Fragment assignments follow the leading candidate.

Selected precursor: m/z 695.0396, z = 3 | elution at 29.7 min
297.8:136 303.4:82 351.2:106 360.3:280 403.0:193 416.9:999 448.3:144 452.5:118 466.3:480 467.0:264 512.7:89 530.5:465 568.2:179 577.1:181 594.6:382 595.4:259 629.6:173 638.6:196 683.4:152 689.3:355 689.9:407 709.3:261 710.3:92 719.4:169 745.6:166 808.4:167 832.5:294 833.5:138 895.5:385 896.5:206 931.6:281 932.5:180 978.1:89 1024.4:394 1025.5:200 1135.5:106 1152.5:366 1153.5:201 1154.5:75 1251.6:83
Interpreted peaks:
297.8,y(4) 2+
709.3,y(5)
808.4,y(6)
895.5,y(7)
448.3,y(7) 2+
1024.4,y(8)
512.7,y(8) 2+
1152.5,y(9)
577.1,y(9) 2+
1251.6,y(10)
351.2,b(3)
719.4,b(7)
360.3,b(7) 2+
832.5,b(8)
416.9,b(8) 2+
931.6,b(9)
466.3,b(9) 2+
530.5,b(10) 2+
638.6,b(12) 2+
745.6,b(14) 2+
1135.5,y(9)-NH3
594.6,b(16) 3+ or b(11) 2+
689.3,precursor-H2O 3+
710.3,y(5) iso1
833.5,b(8) iso1
896.5,y(7) iso1
932.5,b(9) iso1
1025.5,y(8) iso1
1153.5,y(9) iso1
Proposed peptide: GHRGPTLLVQESVDYQRK
Certainty: 99%
Molecular formula: C90H147N29O28 | Error: -0.0 ppm | Explained intensity: 79% | Backbone bonds with an ion: 9 of 17 | Measured neutral mass: 2082.097 Da | Residues whose order the peaks leave open: G1-R3, G4-L7, Y15-K18

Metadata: Sample species: Mus musculus. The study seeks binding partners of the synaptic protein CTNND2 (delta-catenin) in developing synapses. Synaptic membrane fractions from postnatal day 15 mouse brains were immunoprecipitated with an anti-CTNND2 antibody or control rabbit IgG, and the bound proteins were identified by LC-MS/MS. Digest: trypsin. The fragmentation method was HCD, and the measurements were made on Orbitrap Fusion. Expect fragment mass errors of up to 0.5 m/z.